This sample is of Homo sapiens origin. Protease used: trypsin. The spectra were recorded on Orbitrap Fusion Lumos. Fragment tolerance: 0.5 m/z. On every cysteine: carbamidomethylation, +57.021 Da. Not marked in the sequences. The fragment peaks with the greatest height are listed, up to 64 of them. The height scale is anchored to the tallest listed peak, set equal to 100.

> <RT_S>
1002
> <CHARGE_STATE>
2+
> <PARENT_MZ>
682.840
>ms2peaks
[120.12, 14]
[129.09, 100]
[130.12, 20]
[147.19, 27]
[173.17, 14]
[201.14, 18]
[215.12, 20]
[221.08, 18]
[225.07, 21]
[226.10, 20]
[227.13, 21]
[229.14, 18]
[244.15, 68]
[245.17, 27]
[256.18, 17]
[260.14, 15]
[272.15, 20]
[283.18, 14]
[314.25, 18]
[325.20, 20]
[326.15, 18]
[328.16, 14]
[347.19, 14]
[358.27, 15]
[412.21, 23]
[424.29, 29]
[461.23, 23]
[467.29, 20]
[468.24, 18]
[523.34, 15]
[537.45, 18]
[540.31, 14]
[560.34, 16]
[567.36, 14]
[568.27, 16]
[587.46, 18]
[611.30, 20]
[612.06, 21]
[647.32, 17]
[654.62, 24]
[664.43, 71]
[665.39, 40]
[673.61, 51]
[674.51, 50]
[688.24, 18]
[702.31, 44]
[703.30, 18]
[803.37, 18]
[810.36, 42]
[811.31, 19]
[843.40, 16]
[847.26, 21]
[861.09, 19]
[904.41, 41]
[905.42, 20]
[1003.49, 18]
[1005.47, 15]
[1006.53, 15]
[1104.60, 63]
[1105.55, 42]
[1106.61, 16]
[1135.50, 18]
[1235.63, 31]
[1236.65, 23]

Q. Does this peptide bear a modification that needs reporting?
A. No, there is none to report.

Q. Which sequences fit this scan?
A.
1) EAAATYGTLNEPK	almost certain

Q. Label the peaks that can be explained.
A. y1-H2O = 129.09; b7 = 664.43; y2 or a3 = 244.15; b11-NH3 = 1104.60; precursor-H2O++ = 673.61; b11-NH3 isotope = 1105.55; b7 isotope = 665.39; y12 = 1235.63; y1 = 147.19; y8++ = 461.23; y12 isotope = 1236.65; y2-NH3 = 227.13; b3 = 272.15; b4-H2O = 325.20; b2 = 201.14; y9-NH3 = 1005.47; a2 = 173.17